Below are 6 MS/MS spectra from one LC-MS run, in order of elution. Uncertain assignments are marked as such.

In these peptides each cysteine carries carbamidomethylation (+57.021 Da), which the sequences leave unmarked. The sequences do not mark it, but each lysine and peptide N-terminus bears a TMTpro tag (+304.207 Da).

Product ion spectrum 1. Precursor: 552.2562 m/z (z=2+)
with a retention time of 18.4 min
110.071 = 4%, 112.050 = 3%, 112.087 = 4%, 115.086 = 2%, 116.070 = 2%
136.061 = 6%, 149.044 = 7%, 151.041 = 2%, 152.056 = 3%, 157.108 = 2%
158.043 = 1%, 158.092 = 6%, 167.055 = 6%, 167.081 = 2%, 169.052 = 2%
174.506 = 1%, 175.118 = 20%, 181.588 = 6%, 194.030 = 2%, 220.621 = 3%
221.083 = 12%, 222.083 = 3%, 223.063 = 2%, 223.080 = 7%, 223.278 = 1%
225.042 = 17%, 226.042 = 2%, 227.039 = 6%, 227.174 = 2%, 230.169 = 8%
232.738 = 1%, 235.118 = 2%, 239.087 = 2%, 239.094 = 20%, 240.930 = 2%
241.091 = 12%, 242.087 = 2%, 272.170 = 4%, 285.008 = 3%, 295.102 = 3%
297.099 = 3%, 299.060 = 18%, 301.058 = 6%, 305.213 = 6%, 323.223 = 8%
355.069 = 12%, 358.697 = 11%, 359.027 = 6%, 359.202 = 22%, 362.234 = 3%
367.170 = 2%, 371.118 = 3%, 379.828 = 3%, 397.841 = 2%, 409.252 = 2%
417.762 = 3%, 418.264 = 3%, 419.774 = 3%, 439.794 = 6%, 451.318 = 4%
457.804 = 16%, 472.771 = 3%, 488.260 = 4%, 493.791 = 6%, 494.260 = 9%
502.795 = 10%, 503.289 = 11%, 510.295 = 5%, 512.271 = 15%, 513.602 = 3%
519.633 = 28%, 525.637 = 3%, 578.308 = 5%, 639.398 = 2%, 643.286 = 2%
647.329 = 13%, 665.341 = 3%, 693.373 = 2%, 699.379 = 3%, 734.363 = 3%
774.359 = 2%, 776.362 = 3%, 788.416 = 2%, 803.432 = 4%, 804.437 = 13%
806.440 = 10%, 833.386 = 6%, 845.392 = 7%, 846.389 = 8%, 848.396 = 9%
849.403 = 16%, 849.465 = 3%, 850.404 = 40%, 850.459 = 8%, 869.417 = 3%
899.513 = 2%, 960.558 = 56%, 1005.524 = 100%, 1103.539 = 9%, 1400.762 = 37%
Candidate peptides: no confident match

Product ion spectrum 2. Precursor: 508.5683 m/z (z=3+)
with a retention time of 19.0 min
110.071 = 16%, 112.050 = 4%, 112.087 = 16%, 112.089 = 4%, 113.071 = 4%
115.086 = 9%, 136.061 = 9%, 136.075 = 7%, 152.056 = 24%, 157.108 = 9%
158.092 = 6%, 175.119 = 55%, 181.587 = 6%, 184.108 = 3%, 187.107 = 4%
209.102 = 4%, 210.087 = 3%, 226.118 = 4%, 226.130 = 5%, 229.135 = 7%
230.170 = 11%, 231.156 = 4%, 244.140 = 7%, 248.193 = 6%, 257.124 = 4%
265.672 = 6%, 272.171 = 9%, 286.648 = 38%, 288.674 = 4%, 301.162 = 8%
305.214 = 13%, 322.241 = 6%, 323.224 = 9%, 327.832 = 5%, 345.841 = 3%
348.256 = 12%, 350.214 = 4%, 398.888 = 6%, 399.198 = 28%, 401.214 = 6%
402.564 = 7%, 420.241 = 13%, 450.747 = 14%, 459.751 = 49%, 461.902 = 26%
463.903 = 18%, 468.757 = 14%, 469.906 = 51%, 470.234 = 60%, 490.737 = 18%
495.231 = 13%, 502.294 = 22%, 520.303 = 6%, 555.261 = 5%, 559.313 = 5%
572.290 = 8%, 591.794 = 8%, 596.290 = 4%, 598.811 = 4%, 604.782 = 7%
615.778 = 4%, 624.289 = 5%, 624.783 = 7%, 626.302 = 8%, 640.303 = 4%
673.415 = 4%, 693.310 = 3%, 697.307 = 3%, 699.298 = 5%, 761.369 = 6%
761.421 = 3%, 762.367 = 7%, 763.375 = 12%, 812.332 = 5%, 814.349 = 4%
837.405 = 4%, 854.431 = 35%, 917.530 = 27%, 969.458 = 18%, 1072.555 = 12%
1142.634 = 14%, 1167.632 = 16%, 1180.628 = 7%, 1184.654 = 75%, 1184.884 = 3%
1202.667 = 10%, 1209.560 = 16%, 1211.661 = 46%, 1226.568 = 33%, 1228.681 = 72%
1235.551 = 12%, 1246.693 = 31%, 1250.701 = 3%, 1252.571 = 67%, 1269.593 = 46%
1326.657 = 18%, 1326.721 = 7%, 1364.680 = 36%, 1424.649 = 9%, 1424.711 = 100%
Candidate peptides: {"DRYDDRGS[+79.9663]R": 0.90}
Backbone bonds with an ion: 6 of 8; From protein: Eukaryotic translation initiation factor 4B (Eif4b, Q8BGD9)
Matched peaks:
immonium R-NH3	112.087
immonium Y	136.075
y1-H2O	157.108
y1-NH3	158.092
y1	175.119
y4-H3PO4 2+	229.135
y2-H3PO4	244.140
y5-H3PO4 2+	286.648
b2 2+	288.674
y3-H3PO4	301.162
cleaved tag	305.214
b1	420.241
b2-NH3	559.313
y5-H3PO4	572.290
b7 2+	591.794
b8-H3PO4 2+	626.302
b4-NH3	837.405
b4	854.431
b5	969.458

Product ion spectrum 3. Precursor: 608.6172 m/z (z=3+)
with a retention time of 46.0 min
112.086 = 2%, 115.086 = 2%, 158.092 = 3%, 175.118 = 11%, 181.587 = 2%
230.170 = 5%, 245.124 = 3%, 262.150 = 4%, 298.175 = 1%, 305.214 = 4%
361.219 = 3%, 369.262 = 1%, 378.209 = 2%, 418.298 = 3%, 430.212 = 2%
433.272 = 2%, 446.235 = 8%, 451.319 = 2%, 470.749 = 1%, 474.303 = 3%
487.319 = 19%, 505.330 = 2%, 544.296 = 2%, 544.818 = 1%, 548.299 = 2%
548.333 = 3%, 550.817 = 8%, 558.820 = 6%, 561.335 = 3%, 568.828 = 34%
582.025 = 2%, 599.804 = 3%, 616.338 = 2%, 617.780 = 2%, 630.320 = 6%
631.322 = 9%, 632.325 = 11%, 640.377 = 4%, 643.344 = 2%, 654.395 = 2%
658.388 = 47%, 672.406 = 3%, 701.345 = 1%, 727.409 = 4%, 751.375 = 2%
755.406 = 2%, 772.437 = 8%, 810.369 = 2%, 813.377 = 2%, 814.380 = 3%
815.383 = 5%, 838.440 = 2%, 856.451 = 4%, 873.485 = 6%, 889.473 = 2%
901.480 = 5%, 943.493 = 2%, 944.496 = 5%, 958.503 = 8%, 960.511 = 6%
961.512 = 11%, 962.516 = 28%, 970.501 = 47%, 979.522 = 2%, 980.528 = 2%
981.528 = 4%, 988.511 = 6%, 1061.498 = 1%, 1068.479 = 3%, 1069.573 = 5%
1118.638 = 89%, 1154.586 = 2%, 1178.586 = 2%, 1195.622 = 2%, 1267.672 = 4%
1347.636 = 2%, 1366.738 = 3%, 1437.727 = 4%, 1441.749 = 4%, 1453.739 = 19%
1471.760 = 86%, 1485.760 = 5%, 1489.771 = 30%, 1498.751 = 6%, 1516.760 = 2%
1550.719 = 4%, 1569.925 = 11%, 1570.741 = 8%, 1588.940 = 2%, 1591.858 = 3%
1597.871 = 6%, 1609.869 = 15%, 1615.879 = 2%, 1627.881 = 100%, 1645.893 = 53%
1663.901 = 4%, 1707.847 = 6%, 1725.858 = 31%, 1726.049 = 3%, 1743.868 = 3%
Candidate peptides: {"QGS[+79.9663]GRES[+79.9663]PSLVSR": 0.90}
Backbone bonds with an ion: 7 of 12; From protein: Ataxin-2-like protein (Atxn2l, Q7TQH0)
Matched peaks:
immonium R-NH3	112.086
y1-NH3	158.092
y1	175.118
y2-NH3	245.124
y2	262.150
cleaved tag	305.214
y3	361.219
b1	433.272
y4	474.303
y5	561.335
b4-H3PO4	616.338
y6-H2O	640.377
y6	658.388
y7-H3PO4	727.409
b5-H3PO4	772.437
y8-H3PO4	856.451
b6-H3PO4	901.480
b7-H3PO4	1068.479
y10-H3PO4	1069.573

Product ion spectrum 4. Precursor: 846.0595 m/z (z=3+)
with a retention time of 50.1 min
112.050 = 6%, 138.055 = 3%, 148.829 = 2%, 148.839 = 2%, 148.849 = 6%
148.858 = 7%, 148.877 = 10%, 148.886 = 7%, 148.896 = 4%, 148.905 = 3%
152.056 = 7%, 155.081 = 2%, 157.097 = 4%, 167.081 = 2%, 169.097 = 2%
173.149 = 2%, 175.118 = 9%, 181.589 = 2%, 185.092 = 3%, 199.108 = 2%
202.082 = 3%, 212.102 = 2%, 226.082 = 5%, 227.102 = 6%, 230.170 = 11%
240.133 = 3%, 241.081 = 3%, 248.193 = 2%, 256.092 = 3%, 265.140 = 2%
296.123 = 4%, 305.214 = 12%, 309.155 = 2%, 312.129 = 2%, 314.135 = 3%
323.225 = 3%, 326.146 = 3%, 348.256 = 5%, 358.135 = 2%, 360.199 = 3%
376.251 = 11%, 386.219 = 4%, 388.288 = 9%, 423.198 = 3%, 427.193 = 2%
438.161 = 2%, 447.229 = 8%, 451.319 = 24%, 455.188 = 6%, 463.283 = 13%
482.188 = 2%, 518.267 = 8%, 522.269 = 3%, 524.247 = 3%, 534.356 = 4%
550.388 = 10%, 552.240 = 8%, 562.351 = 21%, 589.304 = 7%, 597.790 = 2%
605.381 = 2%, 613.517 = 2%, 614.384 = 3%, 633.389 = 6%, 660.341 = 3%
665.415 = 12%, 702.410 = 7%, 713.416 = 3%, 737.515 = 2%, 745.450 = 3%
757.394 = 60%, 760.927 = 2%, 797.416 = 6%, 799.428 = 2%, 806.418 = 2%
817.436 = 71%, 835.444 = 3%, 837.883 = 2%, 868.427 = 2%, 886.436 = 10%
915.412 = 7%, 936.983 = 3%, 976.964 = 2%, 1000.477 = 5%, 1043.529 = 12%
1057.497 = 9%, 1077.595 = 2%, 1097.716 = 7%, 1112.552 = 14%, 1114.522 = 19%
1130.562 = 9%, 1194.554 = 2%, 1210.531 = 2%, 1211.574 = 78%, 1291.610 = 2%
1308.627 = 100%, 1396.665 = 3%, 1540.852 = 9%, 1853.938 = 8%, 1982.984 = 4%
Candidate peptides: {"ASVAS[+79.9663]DPESPPGGNEPAAASGQR": 0.99}
Backbone bonds with an ion: 18 of 22; From protein: mRNA cap guanine-N(7) methyltransferase (Rnmt, Q9D0L8)
Matched peaks:
int. PG	155.081
int. SP-CO	157.097
int. SP-H2O	167.081
int. PA	169.097
y1	175.118
int. SP	185.092
int. PE-CO	199.108
int. PGG	212.102
int. PE	227.102
int. PAA	240.133
int. PES-H2O	296.123
cleaved tag	305.214
int. PPGG	309.155
int. PES	314.135
int. PGGN	326.146
a1	348.256
int. GGNE	358.135
y3	360.199
b1	376.251
int. PPGGN	423.198
y4	447.229
int. PGGNE	455.188
b2	463.283
y5	518.267
a3	534.356
int. PPGGNE	552.240
b3	562.351
y6	589.304
b4	633.389
y7	660.341
b5-H3PO4	702.410
y8	757.394
b6-H3PO4	817.436
y9-H2O	868.427
y9	886.436
b6	915.412
y10	1000.477
b8-H3PO4	1043.529
y11	1057.497
y12	1114.522
b9-H3PO4	1130.562
y13-NH3	1194.554
b9-H2O	1210.531
y13	1211.574
y14-NH3	1291.610
y14	1308.627

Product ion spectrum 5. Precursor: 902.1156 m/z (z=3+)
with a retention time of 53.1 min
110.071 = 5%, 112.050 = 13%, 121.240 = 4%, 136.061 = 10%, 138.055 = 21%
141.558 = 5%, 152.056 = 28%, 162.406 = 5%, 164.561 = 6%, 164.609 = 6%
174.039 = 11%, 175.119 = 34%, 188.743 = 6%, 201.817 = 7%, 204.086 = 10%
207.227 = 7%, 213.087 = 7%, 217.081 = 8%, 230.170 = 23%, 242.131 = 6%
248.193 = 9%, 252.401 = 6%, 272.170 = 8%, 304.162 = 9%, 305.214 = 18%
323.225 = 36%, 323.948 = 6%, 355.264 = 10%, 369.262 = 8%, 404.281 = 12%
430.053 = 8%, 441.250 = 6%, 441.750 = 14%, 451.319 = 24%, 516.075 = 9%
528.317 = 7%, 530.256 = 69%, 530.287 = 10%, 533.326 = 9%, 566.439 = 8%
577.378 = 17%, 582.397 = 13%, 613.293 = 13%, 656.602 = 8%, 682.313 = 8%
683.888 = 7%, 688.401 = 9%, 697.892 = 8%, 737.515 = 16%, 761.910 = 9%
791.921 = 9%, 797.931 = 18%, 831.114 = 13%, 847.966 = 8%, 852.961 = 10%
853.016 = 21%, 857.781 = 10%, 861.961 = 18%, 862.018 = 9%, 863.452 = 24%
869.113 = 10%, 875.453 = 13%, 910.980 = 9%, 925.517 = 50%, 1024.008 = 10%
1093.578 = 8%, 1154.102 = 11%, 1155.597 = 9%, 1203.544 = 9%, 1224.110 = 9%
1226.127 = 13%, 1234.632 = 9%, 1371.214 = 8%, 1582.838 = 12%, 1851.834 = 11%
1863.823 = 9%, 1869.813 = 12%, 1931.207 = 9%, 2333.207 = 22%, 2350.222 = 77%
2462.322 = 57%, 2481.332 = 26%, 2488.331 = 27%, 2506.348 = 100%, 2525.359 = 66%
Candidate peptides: {"KPEESSQEAQLAST[+79.9663]PEER": 0.85}
Backbone bonds with an ion: 7 of 17; From protein: Histone-lysine N-methyltransferase ASH1L (Ash1l, Q99MY8)
Matched peaks:
y1	175.119
y2	304.162
cleaved tag	305.214
b1 2+	369.262
y4	530.256
y5-H3PO4	613.293
b7 2+	697.892
b1	737.515
b9 2+	797.931
b10-H2O 2+	852.961
b10 2+	861.961

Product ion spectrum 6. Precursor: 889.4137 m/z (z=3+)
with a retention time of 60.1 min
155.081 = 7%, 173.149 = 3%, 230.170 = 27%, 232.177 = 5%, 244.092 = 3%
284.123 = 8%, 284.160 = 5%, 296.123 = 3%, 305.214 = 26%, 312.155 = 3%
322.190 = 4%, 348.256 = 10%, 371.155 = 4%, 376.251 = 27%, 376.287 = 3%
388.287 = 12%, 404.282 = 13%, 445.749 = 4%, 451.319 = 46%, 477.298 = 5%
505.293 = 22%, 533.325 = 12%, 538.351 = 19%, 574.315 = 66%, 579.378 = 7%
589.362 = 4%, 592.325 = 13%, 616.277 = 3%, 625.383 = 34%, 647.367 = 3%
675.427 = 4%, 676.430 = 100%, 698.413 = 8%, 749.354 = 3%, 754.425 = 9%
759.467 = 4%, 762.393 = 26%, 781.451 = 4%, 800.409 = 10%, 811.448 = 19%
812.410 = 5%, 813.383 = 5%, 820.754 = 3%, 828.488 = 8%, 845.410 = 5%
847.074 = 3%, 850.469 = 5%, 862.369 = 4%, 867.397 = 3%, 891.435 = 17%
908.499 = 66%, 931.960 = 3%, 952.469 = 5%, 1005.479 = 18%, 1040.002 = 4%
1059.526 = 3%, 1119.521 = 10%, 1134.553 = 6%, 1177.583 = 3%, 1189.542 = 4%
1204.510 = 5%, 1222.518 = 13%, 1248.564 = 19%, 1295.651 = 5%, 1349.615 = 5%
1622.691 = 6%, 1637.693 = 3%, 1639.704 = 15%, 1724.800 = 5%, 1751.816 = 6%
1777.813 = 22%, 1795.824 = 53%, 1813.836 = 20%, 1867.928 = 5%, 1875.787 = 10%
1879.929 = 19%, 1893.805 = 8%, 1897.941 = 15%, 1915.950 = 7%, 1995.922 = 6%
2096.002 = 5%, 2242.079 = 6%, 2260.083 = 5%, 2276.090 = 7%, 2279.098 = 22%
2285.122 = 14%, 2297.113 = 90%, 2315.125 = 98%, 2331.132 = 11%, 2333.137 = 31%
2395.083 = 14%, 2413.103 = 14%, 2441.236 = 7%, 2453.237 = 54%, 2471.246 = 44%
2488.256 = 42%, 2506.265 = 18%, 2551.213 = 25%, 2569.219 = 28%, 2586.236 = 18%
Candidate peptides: {"VENDENNETLS[+79.9663]EPGESSK": 0.95}
Backbone bonds with an ion: 15 of 17; From protein: Swi5-dependent recombination DNA repair protein 1 homolog (Sfr1, Q8BP27)
Matched peaks:
int. EPG	284.123
cleaved tag	305.214
int. PGES	371.155
a1	376.287
b1	404.282
y6-H2O 2+	445.749
y1	451.319
b2	533.325
y2	538.351
y3	625.383
b3	647.367
y4	754.425
b4	762.393
y5	811.448
b5	891.435
y6	908.499
b6	1005.479
b7	1119.521
b8	1248.564
b9	1349.615

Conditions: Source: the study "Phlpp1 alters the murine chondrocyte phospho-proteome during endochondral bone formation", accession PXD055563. Source species: Mus musculus. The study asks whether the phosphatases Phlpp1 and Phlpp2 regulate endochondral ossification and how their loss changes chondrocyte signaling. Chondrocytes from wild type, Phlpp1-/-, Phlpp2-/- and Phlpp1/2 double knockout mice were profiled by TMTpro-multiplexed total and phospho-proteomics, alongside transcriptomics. The sample: material: chondrocytes; extract: phosphopeptide enriched (Fe-NTA); fraction: 04. The digest was prepared with trypsin. The instrument used was Orbitrap Fusion Lumos.